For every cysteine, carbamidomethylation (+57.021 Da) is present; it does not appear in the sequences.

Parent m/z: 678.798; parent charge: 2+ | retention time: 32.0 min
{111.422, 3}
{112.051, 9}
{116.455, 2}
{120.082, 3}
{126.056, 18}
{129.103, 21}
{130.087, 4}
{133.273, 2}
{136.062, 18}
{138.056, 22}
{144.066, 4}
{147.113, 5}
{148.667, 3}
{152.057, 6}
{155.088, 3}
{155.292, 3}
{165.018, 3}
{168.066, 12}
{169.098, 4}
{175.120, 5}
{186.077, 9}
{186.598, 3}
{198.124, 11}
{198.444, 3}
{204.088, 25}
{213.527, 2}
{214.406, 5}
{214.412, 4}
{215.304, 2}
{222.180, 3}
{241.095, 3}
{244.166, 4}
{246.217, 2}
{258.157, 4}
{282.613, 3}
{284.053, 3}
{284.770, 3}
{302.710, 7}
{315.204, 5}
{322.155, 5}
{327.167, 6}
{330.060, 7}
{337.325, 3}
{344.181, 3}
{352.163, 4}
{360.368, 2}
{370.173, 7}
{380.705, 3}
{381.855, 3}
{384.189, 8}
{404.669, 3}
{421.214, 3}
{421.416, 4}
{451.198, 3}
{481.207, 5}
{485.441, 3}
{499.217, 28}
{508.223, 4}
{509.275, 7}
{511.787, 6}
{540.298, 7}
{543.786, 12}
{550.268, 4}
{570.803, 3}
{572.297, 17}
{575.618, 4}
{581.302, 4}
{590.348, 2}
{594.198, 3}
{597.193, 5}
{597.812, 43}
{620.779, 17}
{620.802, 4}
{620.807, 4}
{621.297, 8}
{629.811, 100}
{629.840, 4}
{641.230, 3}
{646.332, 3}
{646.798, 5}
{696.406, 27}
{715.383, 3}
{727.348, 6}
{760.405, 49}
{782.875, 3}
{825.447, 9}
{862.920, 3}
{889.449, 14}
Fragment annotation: 175.120 = y1+, 258.157 = y2-CH4SO+, 322.155 = y2+, 370.173 = b4-H3PO4+, 380.705 = y6++, 451.198 = y3+, 499.217 = b5-H3PO4+, 509.275 = y8++, 543.786 = y9-H3PO4++, 550.268 = y4+, 572.297 = y10-H3PO4++, 597.193 = b5+, 629.811 = p-H3PO4++, 646.798 = p-CH4SO++, 696.406 = y6-CH4SO+, 760.405 = y6+, 825.447 = y7-CH4SO+, 889.449 = y7+
Best match: DGS(ph)KEPIVEM(ox)R
Confidence: very high, 99%
Also possible: none
Matched intensity: 42%
Cleavages seen: 7 of 10
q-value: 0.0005
Protein's organism: Homo sapiens
Neutral mass: 1355.581 Da
Residues the ladder does not order: D1-S3, P6-I7

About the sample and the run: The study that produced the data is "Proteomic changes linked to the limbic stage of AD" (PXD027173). Source species: Homo sapiens. The digest was prepared with trypsin. The spectra come from Q Exactive HF, and fragmentation was by HCD.